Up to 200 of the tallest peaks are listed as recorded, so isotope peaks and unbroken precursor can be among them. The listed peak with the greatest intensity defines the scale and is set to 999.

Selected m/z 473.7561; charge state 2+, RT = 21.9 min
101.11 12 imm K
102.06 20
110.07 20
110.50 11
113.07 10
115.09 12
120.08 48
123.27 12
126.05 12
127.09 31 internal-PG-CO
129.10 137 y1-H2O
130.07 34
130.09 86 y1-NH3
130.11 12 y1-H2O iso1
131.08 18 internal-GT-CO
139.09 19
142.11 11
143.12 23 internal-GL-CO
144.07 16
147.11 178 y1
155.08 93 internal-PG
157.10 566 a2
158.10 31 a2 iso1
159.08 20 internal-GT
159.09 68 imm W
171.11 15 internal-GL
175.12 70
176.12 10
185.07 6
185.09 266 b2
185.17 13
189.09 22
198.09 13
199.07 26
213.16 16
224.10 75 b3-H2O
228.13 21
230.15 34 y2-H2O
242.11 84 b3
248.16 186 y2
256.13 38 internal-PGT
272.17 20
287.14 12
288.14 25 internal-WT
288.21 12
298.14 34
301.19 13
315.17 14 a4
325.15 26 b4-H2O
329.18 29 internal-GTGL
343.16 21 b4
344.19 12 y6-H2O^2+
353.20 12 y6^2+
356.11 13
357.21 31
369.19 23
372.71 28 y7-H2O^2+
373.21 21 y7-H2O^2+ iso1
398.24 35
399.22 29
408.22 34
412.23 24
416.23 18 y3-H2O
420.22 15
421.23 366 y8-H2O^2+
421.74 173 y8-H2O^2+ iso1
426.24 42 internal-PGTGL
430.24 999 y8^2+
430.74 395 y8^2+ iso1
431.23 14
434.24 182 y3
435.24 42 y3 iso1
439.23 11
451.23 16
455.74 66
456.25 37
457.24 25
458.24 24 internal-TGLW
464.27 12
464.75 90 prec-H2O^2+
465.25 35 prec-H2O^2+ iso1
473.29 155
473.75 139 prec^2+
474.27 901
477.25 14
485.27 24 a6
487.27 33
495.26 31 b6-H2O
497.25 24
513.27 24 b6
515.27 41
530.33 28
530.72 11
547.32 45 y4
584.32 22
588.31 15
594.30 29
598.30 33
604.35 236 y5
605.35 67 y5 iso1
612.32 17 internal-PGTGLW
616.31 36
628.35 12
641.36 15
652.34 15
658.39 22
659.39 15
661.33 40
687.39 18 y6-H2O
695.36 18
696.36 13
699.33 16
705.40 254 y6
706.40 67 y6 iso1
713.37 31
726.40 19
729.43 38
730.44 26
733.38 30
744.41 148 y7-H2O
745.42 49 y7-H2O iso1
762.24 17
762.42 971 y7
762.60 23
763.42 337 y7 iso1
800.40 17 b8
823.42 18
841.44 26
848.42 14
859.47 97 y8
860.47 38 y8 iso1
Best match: SPGTGLWTK, high, 99%
Modifications: none | Elemental formula: C43H67N11O13 | Calculated mass: 945.4920 Da | Error: +6.0 ppm | Backbone bonds with an ion: 8 of 8 | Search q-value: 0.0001 | From protein: protein acetyllysine N-acetyltransferase (GFC01_01495, A0A6N7ILX5) | Stretches of unproven order: none

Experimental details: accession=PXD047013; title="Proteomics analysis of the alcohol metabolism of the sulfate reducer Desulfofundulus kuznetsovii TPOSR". Species sampled: Desulfofundulus sp. TPOSR. Recorded for this sample: strain: TPOSR (DSM 110707); genome: GCF_011393055.1; material: cells; treatment: lactate (20 mM) as electron donor; time: mid-exponential phase. Proteins were cut into peptides with trypsin. Mass spectrometer Orbitrap Exploris 480, fragmentation HCD.